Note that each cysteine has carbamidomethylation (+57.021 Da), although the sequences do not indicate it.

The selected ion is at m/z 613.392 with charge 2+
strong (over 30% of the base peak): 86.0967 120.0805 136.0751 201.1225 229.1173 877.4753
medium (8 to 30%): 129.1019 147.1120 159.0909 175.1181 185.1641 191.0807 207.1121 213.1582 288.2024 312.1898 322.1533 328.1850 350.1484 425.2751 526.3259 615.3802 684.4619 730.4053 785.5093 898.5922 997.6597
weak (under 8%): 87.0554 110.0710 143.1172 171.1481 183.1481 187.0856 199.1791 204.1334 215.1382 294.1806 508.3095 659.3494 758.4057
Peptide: DIVLTPTLILK
How sure: secure, 99%
Alternative assignments: -
Molecular formula: C58H104N12O16
Monoisotopic mass: 1224.7693 Da
Explained intensity: 57%
Backbone bonds with an ion: 5 of 10
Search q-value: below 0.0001
Taxon: Phaeodactylum tricornutum
Neutral mass: 1224.769 Da
Residues whose order the peaks leave open: D1-I2, P6-L10
Assigned peaks:
86.0967  immonium L/I
129.1019  y1-H2O
147.1120  y1
185.1641  internal IV-CO
201.1225  a2
213.1582  internal IV
215.1382  internal LT
229.1173  b2
294.1806  internal LTP-H2O
312.1898  internal LTP
328.1850  b3
425.2751  internal PTLI
684.4619  y6
785.5093  y7
898.5922  y8
997.6597  y9

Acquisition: Organism of origin: Phaeodactylum tricornutum. Conditions of this sample: material: cells. The protease used was trypsin. Recorded on Q Exactive Plus.